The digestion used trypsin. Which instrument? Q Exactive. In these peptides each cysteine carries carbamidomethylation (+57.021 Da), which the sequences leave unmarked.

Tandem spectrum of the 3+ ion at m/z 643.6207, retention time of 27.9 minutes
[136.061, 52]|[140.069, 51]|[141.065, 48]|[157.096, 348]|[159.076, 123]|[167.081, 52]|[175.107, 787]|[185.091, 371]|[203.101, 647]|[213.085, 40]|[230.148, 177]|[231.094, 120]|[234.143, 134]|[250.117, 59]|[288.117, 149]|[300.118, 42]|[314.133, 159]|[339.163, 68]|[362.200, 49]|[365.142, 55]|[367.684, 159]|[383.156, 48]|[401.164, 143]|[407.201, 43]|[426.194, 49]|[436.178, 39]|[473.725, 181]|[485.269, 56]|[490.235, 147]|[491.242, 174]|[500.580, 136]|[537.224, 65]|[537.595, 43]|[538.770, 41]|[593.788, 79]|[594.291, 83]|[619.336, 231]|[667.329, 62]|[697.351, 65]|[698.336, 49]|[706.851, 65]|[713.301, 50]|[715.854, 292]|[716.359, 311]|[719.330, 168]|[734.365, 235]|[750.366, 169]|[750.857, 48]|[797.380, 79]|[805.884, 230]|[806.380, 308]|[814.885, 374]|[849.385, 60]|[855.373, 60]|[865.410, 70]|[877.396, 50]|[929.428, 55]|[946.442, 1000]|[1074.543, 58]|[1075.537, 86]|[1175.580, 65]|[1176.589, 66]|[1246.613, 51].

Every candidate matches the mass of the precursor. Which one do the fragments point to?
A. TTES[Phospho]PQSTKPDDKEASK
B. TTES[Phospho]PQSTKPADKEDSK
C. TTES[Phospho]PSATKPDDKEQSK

The answer is C. Compare the matched b and y ions: 4 for A, 4 for B and 15 for C.

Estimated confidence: near certain
Ion assignments: {"SA-H2O internal": 141.065, "SA internal": 159.076, "a2": 175.107, "b2-H2O": 185.091, "b2": 203.101, "PD internal": 213.085, "TK internal": 230.148, "TE internal": 231.094, "y2": 234.143, "b3-H2O": 314.133, "y3": 362.200, "y6++": 367.684, "b4-H3PO4": 401.164, "y8++": 473.725, "PSATK internal": 485.269, "y4": 491.242, "y5": 619.336, "y12++": 667.329, "y13-H2O++": 706.851, "PDDKEQ internal": 713.301, "y13++": 715.854, "y6-H2O": 716.359, "y6": 734.365, "y14-H3PO4++": 750.366, "y15-H3PO4++": 814.885, "y7": 849.385, "y16-H3PO4++": 865.410, "y8": 946.442, "y9": 1074.543, "y10": 1175.580, "y10 13C": 1176.589, "y11": 1246.613}